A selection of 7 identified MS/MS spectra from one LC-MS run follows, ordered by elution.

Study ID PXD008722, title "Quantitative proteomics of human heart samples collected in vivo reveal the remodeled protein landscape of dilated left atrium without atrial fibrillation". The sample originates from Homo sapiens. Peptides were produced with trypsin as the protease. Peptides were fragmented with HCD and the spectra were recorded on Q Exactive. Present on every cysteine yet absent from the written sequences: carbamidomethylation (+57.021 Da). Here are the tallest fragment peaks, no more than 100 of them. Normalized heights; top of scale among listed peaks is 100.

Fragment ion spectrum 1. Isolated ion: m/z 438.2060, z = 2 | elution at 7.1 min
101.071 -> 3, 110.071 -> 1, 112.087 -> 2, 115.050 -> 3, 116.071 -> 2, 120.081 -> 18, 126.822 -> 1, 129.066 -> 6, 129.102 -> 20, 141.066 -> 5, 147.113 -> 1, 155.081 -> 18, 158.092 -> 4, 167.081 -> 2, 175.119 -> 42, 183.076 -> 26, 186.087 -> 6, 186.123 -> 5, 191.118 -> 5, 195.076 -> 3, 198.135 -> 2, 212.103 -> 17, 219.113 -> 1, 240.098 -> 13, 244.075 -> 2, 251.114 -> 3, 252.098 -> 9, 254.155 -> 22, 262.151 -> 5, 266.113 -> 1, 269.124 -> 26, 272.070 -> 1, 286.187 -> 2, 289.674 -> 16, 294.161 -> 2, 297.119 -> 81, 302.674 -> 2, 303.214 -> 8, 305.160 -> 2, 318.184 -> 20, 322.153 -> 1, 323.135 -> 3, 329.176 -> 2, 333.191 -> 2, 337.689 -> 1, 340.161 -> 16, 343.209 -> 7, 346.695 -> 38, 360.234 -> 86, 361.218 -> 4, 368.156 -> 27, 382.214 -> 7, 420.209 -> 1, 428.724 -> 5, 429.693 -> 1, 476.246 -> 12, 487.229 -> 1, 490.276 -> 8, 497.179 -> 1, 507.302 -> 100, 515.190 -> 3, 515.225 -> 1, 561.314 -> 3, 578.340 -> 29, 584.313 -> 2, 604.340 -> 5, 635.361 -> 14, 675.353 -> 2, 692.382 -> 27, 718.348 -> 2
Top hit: (pyro)-QCKDVSR
How sure: 0.90
Bond coverage: 5 of 6
Peak labels:
Imm-Q 101.071
Imm-R-NH3 112.087
y1-NH3 158.092
y1 175.119
a2 244.075
y2 262.151
b2 272.070
y5-NH3 2+ 294.161
y5 2+ 302.674
y3-H2O 343.209
y3 361.218
precursor-NH3 2+ 429.693
y4 476.246
b4-H2O 497.179
b4 515.190
y5 604.340

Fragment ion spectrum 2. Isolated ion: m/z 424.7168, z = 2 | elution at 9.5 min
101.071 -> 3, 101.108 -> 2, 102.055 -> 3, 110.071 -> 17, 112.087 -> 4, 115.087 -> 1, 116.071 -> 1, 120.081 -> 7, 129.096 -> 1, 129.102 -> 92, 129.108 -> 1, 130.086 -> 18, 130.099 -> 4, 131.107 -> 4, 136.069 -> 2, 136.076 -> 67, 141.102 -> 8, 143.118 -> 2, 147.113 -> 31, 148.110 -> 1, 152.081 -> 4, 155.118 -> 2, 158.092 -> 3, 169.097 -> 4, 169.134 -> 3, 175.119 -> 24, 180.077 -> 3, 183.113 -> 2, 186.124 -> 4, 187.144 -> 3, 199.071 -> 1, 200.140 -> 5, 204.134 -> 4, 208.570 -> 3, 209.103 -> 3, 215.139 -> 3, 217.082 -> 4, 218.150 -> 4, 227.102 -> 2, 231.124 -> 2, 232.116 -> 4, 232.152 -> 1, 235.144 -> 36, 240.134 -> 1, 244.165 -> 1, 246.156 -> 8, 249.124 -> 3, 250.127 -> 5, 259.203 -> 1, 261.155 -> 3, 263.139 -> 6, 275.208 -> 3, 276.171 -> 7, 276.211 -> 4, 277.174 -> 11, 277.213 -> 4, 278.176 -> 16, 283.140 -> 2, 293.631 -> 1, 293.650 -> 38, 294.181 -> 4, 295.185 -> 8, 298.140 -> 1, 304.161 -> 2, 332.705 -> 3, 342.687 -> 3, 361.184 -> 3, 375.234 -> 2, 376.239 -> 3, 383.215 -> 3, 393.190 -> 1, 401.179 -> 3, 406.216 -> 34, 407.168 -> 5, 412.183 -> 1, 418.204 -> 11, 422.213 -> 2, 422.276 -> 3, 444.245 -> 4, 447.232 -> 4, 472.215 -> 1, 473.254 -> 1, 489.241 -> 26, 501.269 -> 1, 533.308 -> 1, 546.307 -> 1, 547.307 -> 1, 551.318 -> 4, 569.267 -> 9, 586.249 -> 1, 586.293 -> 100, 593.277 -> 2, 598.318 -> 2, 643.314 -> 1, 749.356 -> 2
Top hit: VYPANER
How sure: 0.99
Bond coverage: 6 of 6
Peak labels:
Imm-E 102.055
Imm-R-NH3 112.087
Imm-Y 136.076
internal-PA-CO 141.102
y1-NH3 158.092
internal-PA 169.097
y1 175.119
a2 235.144
b2 263.139
internal-PAN 283.140
y5 2+ 293.650
y2 304.161
y3-NH3 401.179
internal-PANE 412.183
y3 418.204
y4-NH3 472.215
y4 489.241
y5-NH3 569.267
y5 586.293
y6 749.356

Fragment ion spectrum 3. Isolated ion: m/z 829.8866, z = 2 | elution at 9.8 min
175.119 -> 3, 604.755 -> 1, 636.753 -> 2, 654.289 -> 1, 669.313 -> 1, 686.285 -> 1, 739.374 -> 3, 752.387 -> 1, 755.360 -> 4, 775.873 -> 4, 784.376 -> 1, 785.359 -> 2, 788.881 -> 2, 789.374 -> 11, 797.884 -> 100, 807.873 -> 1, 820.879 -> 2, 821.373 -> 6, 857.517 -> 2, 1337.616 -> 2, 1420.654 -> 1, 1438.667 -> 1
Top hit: RTPM(ox)CAHCNQVIR
How sure: 0.90
Bond coverage: 3 of 12
Peak labels:
y1 175.119
b10 2+ 636.753
b6-CH4SO 669.313
b11 2+ 686.285
precursor-CH4SO 2+ 797.884
precursor-H2O 2+ 820.879
precursor-NH3 2+ 821.373
y11-CH4SO 1337.616
b12-CH4SO 1420.654
y12-CH4SO 1438.667

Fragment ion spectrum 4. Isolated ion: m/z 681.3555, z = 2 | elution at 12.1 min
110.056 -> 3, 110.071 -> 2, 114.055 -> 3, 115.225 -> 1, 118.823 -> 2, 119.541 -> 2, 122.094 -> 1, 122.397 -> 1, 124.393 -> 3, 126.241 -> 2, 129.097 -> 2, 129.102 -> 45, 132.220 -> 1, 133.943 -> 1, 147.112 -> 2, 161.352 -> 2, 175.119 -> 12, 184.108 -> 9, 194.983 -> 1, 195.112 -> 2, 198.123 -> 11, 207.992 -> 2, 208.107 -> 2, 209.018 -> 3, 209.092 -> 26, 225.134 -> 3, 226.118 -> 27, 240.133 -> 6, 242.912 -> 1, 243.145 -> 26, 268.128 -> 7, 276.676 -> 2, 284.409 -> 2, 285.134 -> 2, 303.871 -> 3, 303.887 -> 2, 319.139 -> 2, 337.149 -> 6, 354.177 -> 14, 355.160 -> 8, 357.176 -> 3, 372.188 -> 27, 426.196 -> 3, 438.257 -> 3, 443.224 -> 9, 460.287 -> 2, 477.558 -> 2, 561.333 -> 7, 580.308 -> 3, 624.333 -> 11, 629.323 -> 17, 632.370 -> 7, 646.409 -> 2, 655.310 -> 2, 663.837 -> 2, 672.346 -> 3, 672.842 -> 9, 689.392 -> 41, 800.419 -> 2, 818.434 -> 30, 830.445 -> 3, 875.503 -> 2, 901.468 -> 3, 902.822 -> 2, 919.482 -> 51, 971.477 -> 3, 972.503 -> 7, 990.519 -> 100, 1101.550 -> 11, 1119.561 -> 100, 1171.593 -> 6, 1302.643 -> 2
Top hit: NKEATEGATATLR
How sure: 0.99
Bond coverage: 10 of 12
Peak labels:
y1 175.119
b2-H2O 225.134
b2-NH3 226.118
b2 243.145
b3-H2O 354.177
b3-NH3 355.160
b3 372.188
b4-NH3 426.196
b4 443.224
y4 460.287
y5 561.333
y12 2+ 624.333
y6 632.370
precursor-H2O 2+ 672.346
precursor-NH3 2+ 672.842
y7 689.392
y8-H2O 800.419
y8 818.434
y9-H2O 901.468
y9 919.482
y10-H2O 972.503
y10 990.519
y11-H2O 1101.550
y11 1119.561

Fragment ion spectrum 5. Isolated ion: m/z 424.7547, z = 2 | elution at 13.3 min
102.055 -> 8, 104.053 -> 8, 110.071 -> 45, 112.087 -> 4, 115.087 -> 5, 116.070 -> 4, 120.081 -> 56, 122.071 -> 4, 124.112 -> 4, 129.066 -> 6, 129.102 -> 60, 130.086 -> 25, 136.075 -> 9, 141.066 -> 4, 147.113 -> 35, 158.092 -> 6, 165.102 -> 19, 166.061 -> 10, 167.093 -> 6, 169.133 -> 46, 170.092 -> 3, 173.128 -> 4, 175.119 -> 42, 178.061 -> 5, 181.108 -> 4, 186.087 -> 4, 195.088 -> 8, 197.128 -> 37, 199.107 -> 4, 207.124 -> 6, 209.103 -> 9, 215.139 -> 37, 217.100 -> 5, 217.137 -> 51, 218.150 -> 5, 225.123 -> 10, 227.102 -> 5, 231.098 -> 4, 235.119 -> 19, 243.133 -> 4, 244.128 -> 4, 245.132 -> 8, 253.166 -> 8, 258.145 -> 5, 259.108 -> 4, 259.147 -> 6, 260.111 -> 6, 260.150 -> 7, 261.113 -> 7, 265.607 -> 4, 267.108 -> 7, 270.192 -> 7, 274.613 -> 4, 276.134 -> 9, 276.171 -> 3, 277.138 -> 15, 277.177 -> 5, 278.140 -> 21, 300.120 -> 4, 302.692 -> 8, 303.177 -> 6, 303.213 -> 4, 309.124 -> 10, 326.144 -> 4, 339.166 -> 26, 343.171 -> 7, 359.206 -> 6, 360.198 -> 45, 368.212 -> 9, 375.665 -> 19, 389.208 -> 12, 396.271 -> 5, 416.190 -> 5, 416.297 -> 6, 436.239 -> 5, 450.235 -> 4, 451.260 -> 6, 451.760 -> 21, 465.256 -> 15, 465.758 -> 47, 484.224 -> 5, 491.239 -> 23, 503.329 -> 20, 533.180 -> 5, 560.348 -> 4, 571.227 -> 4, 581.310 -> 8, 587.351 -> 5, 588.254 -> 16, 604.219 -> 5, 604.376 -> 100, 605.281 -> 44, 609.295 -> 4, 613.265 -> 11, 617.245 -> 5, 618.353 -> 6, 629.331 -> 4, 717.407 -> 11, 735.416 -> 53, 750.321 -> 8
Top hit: IMTSLKR
How sure: 0.99
Bond coverage: 6 of 6
Peak labels:
Imm-M 104.053
Imm-R-NH3 112.087
y1-NH3 158.092
y1 175.119
a2 217.137
b2 245.132
y5 2+ 302.692
y2 303.213
y6-H2O 2+ 359.206
y6 2+ 368.212
y3 416.297
y4 503.329
y5-NH3 587.351
y5 604.376
y6-H2O 717.407
y6 735.416

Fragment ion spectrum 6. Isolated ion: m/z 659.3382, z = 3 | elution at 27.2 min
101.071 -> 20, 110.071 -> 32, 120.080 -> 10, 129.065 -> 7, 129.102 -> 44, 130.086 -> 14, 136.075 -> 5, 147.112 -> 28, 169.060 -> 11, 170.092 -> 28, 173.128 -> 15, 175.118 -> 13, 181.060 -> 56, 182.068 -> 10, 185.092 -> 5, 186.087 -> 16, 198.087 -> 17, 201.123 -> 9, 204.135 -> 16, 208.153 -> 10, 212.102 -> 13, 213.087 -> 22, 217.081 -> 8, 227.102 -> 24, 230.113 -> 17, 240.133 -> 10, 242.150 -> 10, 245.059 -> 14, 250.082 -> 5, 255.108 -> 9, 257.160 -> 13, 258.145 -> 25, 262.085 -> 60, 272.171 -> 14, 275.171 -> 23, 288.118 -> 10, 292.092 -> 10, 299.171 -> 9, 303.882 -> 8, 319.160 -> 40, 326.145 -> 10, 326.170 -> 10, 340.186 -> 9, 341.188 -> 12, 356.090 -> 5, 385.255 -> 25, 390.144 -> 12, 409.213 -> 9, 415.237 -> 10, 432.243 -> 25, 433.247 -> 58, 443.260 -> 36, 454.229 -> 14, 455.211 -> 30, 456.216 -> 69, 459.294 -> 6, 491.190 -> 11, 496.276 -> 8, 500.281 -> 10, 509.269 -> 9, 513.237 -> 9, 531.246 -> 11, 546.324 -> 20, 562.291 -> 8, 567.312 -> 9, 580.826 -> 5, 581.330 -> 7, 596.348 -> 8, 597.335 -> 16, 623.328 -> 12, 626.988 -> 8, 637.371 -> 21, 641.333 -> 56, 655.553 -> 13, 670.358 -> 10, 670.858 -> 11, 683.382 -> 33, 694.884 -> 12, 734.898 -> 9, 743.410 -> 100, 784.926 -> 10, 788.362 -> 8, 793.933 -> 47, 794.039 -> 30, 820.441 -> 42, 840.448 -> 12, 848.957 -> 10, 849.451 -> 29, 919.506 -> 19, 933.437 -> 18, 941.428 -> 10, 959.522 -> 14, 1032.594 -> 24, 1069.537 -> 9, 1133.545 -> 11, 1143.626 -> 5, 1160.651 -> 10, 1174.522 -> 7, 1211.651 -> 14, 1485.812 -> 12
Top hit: NM(ox)QTPDIQLVHHSAIQK
How sure: 0.99
Bond coverage: 14 of 16
Peak labels:
Imm-Q 101.071
Imm-H 110.071
y1-H2O 129.102
y1-NH3 130.086
y1 147.112
b2-CH4SO 198.087
b2-NH3 245.059
y2-H2O 257.160
y2-NH3 258.145
b2 262.085
y2 275.171
b3-CH4SO 326.145
internal-PDI 326.170
b3 390.144
internal-PDIQ 454.229
y4 459.294
b4 491.190
y5 546.324
internal-PDIQL 567.312
y10 2+ 580.826
y11 2+ 637.371
y6 683.382
y12 2+ 694.884
y13-NH3 2+ 734.898
y13 2+ 743.410
y14-H2O 2+ 784.926
y14 2+ 793.933
y7 820.441
y15-H2O 2+ 848.957
y15-NH3 2+ 849.451
y8 919.506
y9 1032.594
y10-NH3 1143.626
y10 1160.651
y13 1485.812

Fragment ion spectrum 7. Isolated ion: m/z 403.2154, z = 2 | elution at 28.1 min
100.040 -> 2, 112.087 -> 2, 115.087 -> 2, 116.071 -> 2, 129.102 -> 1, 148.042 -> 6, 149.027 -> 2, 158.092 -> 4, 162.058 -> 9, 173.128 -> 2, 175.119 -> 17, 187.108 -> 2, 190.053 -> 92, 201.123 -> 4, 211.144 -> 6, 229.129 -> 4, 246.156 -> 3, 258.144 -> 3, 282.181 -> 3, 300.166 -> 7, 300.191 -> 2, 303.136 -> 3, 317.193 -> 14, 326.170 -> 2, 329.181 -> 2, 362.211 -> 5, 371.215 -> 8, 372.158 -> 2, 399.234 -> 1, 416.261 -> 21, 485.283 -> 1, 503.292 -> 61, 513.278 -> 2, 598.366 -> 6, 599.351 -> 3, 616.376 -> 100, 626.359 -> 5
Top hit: (ac)-M(ox)LSAVAR
How sure: 0.90
Other contenders: (ac)-M(ox)LSVAAR (0.05)
Bond coverage: 5 of 6
Peak labels, taking the likeliest candidate:
Imm-R-NH3 112.087
y1-NH3 158.092
a1 162.058
internal-LS-CO 173.128
y1 175.119
b1 190.053
internal-LS 201.123
y2-NH3 229.129
y2 246.156
internal-SAV 258.144
b2 303.136
b3-CH4SO 326.170
internal-SAVA 329.181
precursor-CH4SO 2+ 371.215
b3-H2O 372.158
y4-NH3 399.234
y4 416.261
y5-H2O 485.283
y5 503.292
y6-H2O 598.366
y6-NH3 599.351
y6 616.376